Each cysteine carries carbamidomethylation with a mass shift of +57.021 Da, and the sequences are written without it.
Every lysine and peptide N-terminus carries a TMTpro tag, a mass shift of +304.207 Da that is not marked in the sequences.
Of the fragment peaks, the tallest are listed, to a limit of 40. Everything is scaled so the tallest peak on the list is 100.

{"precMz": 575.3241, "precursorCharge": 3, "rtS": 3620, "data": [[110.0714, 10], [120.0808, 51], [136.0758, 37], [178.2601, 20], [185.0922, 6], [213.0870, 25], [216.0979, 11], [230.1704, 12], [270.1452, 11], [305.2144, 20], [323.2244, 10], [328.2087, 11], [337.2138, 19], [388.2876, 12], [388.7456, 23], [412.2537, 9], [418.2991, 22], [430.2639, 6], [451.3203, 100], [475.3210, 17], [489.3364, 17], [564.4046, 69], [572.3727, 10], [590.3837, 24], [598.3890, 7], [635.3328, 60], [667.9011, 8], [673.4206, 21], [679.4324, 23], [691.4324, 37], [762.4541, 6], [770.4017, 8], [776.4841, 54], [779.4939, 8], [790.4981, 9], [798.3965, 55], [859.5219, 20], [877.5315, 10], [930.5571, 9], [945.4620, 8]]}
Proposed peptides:
1. NTDYFSQLK (confidence 99%)
Error: +3.9 ppm; Share of listed intensity explained: 48%; Bonds covered: 5 of 8; Protein match: Cytosolic 5'-nucleotidase 3A (Nt5c3a, Q9D020); Protein's organism: Mus musculus; Order not fixed by the main ion series: N1-D3, S6-Q7
Peak assignments: 120.0808 Imm-F, 136.0758 Imm-Y, 216.0979 SQ internal, 305.2144 tag ion, 451.3203 y1, 564.4046 y2, 635.3328 b3, 770.4017 a4, 779.4939 y4, 798.3965 b4, 945.4620 b5

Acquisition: The analysed material came from Mus musculus. Conditions of this sample: material: heart. The digest was prepared with trypsin. The instrument in this experiment was Orbitrap Fusion Lumos; ions were fragmented by HCD.